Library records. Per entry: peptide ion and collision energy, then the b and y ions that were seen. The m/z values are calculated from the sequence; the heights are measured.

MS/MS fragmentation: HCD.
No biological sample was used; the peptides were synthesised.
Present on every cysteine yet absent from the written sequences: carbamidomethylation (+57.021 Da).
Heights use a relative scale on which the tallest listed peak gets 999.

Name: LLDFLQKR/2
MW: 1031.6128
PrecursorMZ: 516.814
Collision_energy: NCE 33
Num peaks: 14
175.119 140 y1
227.175 130 b2
272.682 10 y4²⁺
303.214 40 y2
342.202 110 b3
346.216 90 y5²⁺
403.730 150 y6²⁺
431.272 120 y3
460.272 260 y7²⁺
489.271 20 b4
544.357 180 y4
691.425 280 y5
806.452 999 y6
919.536 160 y7

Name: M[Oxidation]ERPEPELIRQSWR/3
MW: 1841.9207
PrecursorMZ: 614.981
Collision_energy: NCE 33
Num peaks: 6
175.119 285 y1
479.783 571 y7²⁺
592.830 999 y9²⁺
659.282 285 b5
705.878 999 y11²⁺
885.377 285 b7

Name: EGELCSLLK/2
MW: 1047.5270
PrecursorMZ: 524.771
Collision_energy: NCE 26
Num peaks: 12
147.113 280 y1
187.071 50 b2
260.197 190 y2
310.675 30 y5²⁺
316.114 80 b3
367.217 130 y6²⁺
373.281 70 y3
460.313 470 y4
620.344 999 y5
733.428 380 y6
862.470 80 y7
919.492 60 y8

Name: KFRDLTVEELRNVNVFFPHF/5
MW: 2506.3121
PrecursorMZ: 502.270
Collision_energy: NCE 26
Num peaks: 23
166.086 120 y1
274.137 20 y4²⁺
303.145 390 y2
347.671 60 y5²⁺
381.219 40 b6²⁺
400.198 410 y3
430.753 90 b7²⁺
495.274 110 b8²⁺
501.276 240 b12³⁺
534.298 450 b13³⁺
547.266 320 y4
559.796 70 b9²⁺
572.313 999 b14³⁺
605.336 90 b15³⁺
616.338 20 b10²⁺
638.833 20 y10²⁺
694.335 260 y5
751.410 120 b12²⁺
761.430 10 b6
793.403 40 y6
800.944 220 b13²⁺
857.965 460 b14²⁺
907.500 60 b15²⁺

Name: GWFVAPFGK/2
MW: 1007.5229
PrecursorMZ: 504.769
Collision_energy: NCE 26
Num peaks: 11
204.134 50 y2
244.108 999 b2
351.203 20 y3
383.218 70 y7²⁺
391.176 210 b3
448.255 490 y4
490.245 30 b4
519.293 519 y5
561.282 10 b5
618.361 509 y6
765.429 989 y7

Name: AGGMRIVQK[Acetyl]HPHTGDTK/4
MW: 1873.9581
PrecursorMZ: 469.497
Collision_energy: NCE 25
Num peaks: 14
129.066 100 b2
147.113 40 y1
248.160 360 y2
378.188 40 y7²⁺
420.209 10 y4
531.770 60 y9²⁺
543.276 380 b15³⁺
563.967 20 y14³⁺
576.958 20 b16³⁺
582.974 579 y15³⁺
586.313 20 b6
595.799 50 y10²⁺
601.981 999 y16³⁺
755.368 60 y7

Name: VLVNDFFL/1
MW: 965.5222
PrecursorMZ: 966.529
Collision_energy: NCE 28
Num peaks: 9
213.160 999 b2
279.170 200 y2
312.228 300 b3
426.271 130 b4
541.298 669 b5
655.309 110 y5
688.366 340 b6
754.377 90 y6
835.435 140 b7